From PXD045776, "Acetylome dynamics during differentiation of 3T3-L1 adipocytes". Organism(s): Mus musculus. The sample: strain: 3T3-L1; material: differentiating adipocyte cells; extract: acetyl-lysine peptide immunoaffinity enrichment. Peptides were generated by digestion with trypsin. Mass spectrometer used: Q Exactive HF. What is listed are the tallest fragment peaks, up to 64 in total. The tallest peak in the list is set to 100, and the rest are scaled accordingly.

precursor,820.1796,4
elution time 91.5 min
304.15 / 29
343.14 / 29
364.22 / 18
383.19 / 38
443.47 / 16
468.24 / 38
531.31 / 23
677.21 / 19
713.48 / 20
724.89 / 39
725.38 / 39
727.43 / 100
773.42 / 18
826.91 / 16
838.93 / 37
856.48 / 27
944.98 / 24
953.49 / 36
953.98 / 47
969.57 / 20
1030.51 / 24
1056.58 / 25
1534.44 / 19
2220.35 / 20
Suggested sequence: SVVLMSHLGRPDGVPMPDK(ac)YSLEPVAAELK
Assignment confidence: high, 90%
Modifications: acetylation on K19 | Molecular formula: C146H237N37O44S2 | Monoisotopic mass: 3276.6887 Da | Error: +0.2 ppm | Intensity explained: 62% | Cleavages seen: 9 of 29 | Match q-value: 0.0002 | Source protein: Phosphoglycerate kinase 1 (Pgk1, P09411) | Position in protein: 57-86 | Species: Mus musculus | Observed mass: 3276.689 Da | Stretches of unproven order: S1-V14, P17-D18, K19-Y20, P24-V25, A26-K30
What each peak is:
y7	727.43
b14^2+i	725.38
b14^2	724.89
internal PVAAE	468.24
internal PDK(ac)	383.19
b16^2	838.93
y8	856.48
y10	1056.58
b18^2	944.98
y5	531.31
y9	969.57
b15^2	773.42
y7^2	364.22